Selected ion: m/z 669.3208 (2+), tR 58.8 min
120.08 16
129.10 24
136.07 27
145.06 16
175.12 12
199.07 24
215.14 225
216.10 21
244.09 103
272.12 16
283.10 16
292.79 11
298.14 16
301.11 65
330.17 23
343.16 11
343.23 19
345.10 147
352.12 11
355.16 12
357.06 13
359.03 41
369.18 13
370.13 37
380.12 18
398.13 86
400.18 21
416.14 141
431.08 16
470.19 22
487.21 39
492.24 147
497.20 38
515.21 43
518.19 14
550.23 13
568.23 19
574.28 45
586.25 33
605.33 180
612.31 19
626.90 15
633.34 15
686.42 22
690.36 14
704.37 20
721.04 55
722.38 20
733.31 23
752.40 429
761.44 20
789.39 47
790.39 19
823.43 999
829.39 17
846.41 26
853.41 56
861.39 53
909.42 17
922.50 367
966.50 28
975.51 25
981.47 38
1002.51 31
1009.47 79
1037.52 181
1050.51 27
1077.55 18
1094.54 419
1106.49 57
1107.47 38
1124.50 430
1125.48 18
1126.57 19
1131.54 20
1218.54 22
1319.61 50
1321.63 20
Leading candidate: DGAGDVAFIREST (99%)
Chemical formula: C56H88N16O22
Calculated mass: 1336.6259 Da
Share of listed intensity explained: 62%
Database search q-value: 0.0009
Protein: Lactotransferrin (LTF, P02788)
Taxon: Homo sapiens
Stretches of unproven order: D1-A3, S12-T13
Fragment matches:
492.24 y4
605.33 y5
752.40 y6
823.43 y7
922.50 y8
1037.52 y9
1094.54 y10
244.09 b3
301.11 b4
416.14 b5
515.21 b6
586.25 b7
733.31 b8
1002.51 b10
1131.54 b11
574.28 y11-H2O^2
283.10 b4-H2O
398.13 b5-H2O
497.20 b6-H2O
568.23 b7-H2O
145.06 a2
216.10 a3
272.12 int GDV
343.16 int AGDV
120.08 Imm-F

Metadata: The specimen is from Homo sapiens. The sample: material: kidney matrix stone; clinical group: nephrolithiasis; extract: guanidine HCl/EDTA protein extract, tryptic digest. The protein sample was treated with trypsin for digestion. Instrument | Orbitrap Fusion.